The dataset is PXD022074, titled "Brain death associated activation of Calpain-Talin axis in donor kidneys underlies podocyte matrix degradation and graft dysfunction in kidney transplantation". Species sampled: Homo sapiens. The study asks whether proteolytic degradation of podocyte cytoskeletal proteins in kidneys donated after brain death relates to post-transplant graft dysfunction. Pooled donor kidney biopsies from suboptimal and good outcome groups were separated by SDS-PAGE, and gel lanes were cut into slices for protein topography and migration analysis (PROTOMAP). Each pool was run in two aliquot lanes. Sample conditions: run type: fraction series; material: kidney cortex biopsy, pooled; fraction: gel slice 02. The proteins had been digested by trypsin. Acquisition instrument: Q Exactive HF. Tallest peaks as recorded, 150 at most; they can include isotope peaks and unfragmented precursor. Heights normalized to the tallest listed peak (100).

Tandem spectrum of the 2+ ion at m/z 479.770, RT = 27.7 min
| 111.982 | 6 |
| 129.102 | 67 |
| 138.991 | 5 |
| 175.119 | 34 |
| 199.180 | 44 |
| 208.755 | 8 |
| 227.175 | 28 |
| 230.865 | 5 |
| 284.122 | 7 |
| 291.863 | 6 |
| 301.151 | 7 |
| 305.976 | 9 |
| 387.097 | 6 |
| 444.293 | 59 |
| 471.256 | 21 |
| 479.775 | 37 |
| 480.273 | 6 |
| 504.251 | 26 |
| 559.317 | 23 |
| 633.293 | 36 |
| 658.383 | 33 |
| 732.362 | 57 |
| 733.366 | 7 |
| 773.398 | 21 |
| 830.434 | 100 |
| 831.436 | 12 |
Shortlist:
* KGDVDGLVR	99%
Mods: none | Chemical formula: C40H71N13O14 | Intensity explained: 44% | Bond coverage: 5 of 8 | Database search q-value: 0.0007 | Neutral mass: 957.525 Da
Assignments:
- y1 +R, 175.12
- y4 +GLV, 444.29
- y5 +D, 559.32
- y6 +V, 658.38
- y8 +GD, 830.43
- b3 +KGD, 301.15
- b3-NH3, 284.12
- precursor-NH3^2, 471.26
- y8 iso1, 831.44